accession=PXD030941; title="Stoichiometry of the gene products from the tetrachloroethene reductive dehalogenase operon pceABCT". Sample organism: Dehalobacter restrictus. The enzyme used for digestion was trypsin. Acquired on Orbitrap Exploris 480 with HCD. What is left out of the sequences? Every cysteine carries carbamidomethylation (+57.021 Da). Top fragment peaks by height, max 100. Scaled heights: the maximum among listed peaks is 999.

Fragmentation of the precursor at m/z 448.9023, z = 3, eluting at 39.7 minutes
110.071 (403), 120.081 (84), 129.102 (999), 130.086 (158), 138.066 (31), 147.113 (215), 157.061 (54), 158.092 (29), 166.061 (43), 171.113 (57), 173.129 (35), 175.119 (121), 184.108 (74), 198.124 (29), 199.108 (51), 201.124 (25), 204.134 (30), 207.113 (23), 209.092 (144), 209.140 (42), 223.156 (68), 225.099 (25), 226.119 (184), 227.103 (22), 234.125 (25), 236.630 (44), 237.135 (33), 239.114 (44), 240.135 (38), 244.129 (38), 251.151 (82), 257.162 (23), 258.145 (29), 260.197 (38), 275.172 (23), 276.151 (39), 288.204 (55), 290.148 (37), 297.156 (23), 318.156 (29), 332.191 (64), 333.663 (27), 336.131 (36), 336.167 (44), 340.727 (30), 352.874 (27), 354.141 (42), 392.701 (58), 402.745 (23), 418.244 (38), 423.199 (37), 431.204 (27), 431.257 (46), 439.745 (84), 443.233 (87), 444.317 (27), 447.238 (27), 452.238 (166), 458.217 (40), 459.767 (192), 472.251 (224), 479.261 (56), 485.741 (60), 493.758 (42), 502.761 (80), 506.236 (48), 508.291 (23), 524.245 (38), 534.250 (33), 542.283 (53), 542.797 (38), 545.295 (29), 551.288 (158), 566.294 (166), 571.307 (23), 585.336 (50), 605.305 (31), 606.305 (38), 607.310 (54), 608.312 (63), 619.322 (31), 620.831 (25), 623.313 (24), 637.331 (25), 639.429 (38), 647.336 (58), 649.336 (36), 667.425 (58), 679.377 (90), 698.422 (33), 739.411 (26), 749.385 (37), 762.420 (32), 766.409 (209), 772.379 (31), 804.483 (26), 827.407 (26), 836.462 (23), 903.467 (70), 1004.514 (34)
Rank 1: DKPTHSLSFGQK 0.99
PTMs: none | Chemical formula: C59H93N17O19 | Precursor mass error: +1.3 ppm | Share of listed intensity explained: 53% | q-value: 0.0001 | Protein match: ABC transporter ATP-binding protein (GQ588_14630, A0A857DP91) | Position in protein: 146-157 | Species: Dehalobacter restrictus | Neutral mass: 1343.685 Da | Order not shown by the fragments: D1-K2
Assigned peaks: immonium H = 110.07; immonium F = 120.08; y1-H2O = 129.10; y1-NH3 = 130.09; y1 = 147.11; b2-H2O = 226.12; b2-NH3 = 227.10; y4^2 = 240.14; b2 = 244.13; y2-H2O = 257.16; y2-NH3 = 258.15; y2 = 275.17; b5^2 = 290.15; internal PTH-H2O = 318.16; y3 = 332.19; b6^2 = 333.66; internal PTH = 336.17; internal PTHS = 423.20; y8^2 = 452.24; y4 = 479.26; y9-H2O^2 = 493.76; y9^2 = 502.76; y10-H2O^2 = 542.28; y10^2 = 551.29; y5 = 566.29; internal PTHSLS = 623.31; y6 = 679.38; y7-NH3 = 749.39; y7 = 766.41; y8 = 903.47; y9 = 1004.51